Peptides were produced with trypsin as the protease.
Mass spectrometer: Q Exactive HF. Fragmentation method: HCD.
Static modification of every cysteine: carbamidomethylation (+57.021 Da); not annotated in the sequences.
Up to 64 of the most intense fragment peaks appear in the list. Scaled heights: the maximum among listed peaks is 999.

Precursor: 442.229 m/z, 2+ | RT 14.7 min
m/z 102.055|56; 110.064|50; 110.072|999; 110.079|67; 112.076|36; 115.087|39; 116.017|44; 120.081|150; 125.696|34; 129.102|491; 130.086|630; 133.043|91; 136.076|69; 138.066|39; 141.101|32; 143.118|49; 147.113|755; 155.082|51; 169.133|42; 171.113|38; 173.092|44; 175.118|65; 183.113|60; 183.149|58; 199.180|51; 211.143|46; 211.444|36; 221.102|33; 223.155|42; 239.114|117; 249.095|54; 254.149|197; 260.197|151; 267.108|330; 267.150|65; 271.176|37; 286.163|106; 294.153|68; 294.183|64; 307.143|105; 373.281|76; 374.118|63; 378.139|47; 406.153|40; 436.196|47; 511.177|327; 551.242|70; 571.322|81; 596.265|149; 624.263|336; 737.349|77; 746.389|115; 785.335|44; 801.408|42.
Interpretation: HEEDLLK
Certainty: fairly high, 95%
Formula: C38H62N10O14 | Share of listed intensity explained: 68% | Backbone bonds with an ion: 5 of 6 | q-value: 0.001 | Neutral mass: 882.443 Da | Order not shown by the fragments: E3-D4
Fragment matches: 102.055: imm E | 110.072: imm H | 129.102: y(1)-H2O | 130.086: y(1)-NH3 | 147.113: y(1) | 239.114: a(2) | 249.095: b(2)-H2O | 260.197: y(2) | 267.108: b(2) | 373.281: y(3) | 374.118: EED internal | 378.139: b(3)-H2O | 511.177: b(4) | 596.265: a(5) | 624.263: b(5) | 737.349: b(6) | 746.389: y(6)